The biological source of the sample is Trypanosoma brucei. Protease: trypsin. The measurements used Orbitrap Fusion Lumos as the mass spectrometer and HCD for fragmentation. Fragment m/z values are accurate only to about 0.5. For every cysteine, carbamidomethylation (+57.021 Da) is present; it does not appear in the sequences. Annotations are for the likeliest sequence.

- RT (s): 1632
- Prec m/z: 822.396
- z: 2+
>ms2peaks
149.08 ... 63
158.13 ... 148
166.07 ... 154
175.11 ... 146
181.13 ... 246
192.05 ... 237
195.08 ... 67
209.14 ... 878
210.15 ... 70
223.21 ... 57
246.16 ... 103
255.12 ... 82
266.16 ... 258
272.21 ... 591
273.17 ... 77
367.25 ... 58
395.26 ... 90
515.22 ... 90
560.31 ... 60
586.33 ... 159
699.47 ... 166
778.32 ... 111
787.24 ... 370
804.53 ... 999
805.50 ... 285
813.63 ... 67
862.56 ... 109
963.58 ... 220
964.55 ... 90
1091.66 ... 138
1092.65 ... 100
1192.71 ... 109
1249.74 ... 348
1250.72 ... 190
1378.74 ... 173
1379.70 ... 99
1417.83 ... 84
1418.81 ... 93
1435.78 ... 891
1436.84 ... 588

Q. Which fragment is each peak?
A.
| m/z | ion |
|---|---|
| 175.11 | y1 |
| 272.21 | y2 |
| 515.22 | y4 |
| 586.33 | y5 |
| 699.47 | y6 |
| 862.56 | y7 |
| 963.58 | y8 |
| 1091.66 | y9 |
| 1192.71 | y10 |
| 1249.74 | y11 |
| 1378.74 | y12 |
| 1435.78 | y13 |
| 787.24 | y14++ |
| 209.14 | b2 |
| 266.16 | b3 |
| 395.26 | b4 |
| 158.13 | y1-NH3 |
| 1417.83 | y13-H2O |
| 1418.81 | y13-NH3 |
| 181.13 | a2 |
| 367.25 | a4 |
| 813.63 | precursor-H2O++ |
| 964.55 | y8 iso1 |
| 1092.65 | y9 iso1 |
| 1250.72 | y11 iso1 |
| 1379.70 | y12 iso1 |
| 1436.84 | y13 iso1 |

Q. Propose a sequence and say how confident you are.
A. AHGEGTQTYLANEPR (prob. 0.99)

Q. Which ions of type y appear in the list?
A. y1, y2, y4, y5, y6, y7, y8, y9, y10, y11, y12, y13 and y14.

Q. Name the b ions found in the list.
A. b2, b3 and b4.

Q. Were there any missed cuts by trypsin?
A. Zero.

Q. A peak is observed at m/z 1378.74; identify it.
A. What appears at m/z 1378.74 is y12, namely the last 12 residues (EGTQTYLANEPR), charge 1+.